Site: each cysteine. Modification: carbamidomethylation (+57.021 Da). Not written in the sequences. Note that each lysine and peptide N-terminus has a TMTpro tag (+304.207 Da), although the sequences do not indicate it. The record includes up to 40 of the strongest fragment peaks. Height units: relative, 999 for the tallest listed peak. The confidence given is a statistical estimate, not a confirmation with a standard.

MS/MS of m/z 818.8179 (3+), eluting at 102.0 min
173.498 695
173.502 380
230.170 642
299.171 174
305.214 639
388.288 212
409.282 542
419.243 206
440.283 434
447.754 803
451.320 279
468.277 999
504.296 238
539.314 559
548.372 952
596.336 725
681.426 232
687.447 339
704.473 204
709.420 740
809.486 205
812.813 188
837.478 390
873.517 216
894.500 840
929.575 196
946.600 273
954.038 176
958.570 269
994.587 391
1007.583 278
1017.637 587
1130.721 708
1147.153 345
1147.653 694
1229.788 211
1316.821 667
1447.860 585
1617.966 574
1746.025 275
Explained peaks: {"int GLQ": 299.171, "intact tag": 305.214, "y(4)²⁺": 409.282, "a(1)": 440.283, "y(1)": 451.320, "b(1)": 468.277, "b(2)": 539.314, "y(2)": 548.372, "b(3)": 596.336, "a(4)": 681.426, "y(3)-NH3": 687.447, "y(3)": 704.473, "b(4)": 709.420, "y(12)²⁺": 809.486, "parent-H2O³⁺": 812.813, "b(5)": 837.478, "y(13)²⁺": 873.517, "b(6)": 894.500, "y(5)-NH3": 929.575, "y(5)": 946.600, "b(15)²⁺": 954.038, "y(15)²⁺": 958.570, "b(7)": 1007.583, "y(6)": 1017.637, "y(7)": 1130.721, "y(8)": 1229.788, "y(9)": 1316.821, "y(10)": 1447.860, "y(12)": 1617.966, "y(13)": 1746.025}
Top candidate: YAGLQGLMSVLAEIRPK, probability 0.99
Chemical formula: C99[13C]14H190N24[15N]4O29S
Calculated mass: 2453.4325 Da
Mass error: -0.3 ppm
Source protein: Glycogen debranching enzyme (Agl, A6HVA9)
Stretches of unproven order: none

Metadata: The sample originates from Rattus norvegicus. The protease here was trypsin. MS instrument: Orbitrap Fusion | fragmentation: HCD.